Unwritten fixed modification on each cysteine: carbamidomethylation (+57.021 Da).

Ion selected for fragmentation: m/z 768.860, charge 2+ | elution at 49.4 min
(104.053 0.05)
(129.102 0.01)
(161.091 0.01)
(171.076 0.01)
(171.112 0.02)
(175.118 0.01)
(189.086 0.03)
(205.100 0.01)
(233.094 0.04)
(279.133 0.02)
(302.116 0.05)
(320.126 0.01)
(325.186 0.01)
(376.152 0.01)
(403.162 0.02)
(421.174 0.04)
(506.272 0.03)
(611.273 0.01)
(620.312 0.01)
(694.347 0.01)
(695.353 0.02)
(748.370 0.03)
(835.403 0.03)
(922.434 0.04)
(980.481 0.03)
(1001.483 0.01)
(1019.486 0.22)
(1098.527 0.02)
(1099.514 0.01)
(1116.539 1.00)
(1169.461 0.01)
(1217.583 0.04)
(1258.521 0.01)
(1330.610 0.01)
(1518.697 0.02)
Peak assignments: y1 = 175.12, y4 = 506.27, y5 = 620.31, y7 = 748.37, y8 = 835.40, y9 = 922.43, y10 = 1019.49, y11 = 1116.54, y12 = 1217.58, b2 = 189.09, b3 = 320.13, b4 = 421.17, y10-H2O = 1001.48, y11-H2O = 1098.53, y11-NH3 = 1099.51, y13-H2O = 1330.61, b2-H2O = 171.08, b3-H2O = 302.12, b4-H2O = 403.16, a2 = 161.09, internal TM-CO = 205.10, internal TM = 233.09, immonium M = 104.05
First choice: STMTPPSSGANPYAR
Probability correct: 99%
PTMs: none
Elemental formula: C64H101N19O23S
Calculated monoisotopic mass: 1535.7038 Da
Matched intensity: 90%
Protein: TFG protein (Tfg, Q9Z1A1)
Position in protein: 366-380
Taxon: Mus musculus
Precursor neutral mass: 1535.705 Da

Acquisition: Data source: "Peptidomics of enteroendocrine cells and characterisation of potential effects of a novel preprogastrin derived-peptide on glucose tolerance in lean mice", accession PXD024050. Sample source (organism): Mus musculus. A protease was not used on the sample before the peptides were measured. Source instrument: Q Exactive.